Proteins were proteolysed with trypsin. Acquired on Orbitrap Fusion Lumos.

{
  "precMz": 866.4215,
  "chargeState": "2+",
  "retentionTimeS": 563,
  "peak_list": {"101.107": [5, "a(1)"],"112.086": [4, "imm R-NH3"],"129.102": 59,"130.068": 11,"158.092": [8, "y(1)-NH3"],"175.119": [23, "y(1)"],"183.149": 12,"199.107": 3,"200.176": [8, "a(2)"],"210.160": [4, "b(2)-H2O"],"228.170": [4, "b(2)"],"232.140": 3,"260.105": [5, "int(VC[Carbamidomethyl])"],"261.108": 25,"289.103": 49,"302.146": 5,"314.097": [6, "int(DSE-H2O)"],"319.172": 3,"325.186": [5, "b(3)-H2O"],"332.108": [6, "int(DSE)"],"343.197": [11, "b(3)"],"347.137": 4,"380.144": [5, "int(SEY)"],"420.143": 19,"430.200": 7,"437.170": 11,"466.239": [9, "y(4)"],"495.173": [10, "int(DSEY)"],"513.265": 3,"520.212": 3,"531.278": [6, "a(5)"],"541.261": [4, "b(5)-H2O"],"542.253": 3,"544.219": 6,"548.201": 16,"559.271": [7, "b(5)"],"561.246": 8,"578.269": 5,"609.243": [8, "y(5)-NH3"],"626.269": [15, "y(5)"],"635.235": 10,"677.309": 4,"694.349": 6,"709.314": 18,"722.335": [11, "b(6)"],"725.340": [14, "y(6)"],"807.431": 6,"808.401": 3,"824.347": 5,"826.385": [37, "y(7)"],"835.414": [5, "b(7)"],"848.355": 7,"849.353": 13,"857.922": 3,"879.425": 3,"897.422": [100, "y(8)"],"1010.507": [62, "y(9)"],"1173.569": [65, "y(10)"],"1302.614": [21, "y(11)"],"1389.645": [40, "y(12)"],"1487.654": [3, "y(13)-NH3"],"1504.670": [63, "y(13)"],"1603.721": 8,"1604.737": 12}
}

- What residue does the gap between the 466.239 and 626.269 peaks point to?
  Observed 160.030, residue mass 160.031, matched to cysteine (C) with carbamidomethylation.

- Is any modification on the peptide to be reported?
  Yes: carbamidomethylation on C11.

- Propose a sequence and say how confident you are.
  KVDSEYIATVC[Carbamidomethyl]GSFR (prob. 0.99)

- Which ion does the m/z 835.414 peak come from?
  m/z 835.414 is assigned as b(7), that is, the first 7 residues (KVDSEYI), charge 1+.